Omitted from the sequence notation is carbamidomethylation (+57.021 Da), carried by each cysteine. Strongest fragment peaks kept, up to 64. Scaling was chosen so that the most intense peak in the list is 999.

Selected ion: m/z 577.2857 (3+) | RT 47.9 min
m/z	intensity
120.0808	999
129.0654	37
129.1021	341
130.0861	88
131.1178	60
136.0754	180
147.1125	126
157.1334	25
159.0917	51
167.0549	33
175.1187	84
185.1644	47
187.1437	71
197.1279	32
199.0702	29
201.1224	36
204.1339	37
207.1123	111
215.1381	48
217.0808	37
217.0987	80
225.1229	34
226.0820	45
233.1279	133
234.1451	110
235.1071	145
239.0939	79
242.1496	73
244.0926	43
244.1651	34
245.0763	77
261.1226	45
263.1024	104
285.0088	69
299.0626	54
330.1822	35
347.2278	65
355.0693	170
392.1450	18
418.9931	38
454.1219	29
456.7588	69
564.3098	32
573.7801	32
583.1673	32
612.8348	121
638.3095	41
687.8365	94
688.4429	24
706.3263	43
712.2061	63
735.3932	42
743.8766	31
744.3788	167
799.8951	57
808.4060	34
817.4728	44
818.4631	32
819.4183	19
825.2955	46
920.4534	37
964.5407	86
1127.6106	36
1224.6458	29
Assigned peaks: [(147.1125, "y1 +K"), (234.1451, "y2 +S"), (347.2278, "y3 +L"), (688.4429, "y6 +NKV"), (817.4728, "y7 +E"), (964.5407, "y8 +F"), (1127.6106, "y9 +Y"), (564.3098, "y9++"), (1224.6458, "y10 +P"), (612.8348, "y10++"), (263.1024, "b2 +FD"), (392.1450, "b3 +E"), (129.1021, "y1-H2O"), (130.0861, "y1-NH3"), (215.1381, "y4-NH3++"), (235.1071, "a2"), (201.1224, "internal LS"), (217.0808, "internal DE-CO"), (226.0820, "internal EN-H2O"), (233.1279, "internal PY-CO"), (244.0926, "internal EN"), (245.0763, "internal DE"), (261.1226, "internal PY"), (120.0808, "immonium F"), (136.0754, "immonium Y")]
ID: FDENPYFENKVLSK (99%)
Modified residues: none | Elemental formula: C80H116N18O25 | Explained intensity: 58% | Bond coverage: 10 of 13 | Neutral mass: 1728.835 Da

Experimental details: The sample is from Homo sapiens. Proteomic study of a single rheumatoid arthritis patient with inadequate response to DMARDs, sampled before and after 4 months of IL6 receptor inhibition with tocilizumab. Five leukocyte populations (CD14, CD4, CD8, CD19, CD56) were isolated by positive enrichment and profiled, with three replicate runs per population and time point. Sample conditions: clinical group: rheumatoid arthritis; material: CD4+ T cells; method: LC-MS/MS Q Exactive. Fragmentation mode: HCD.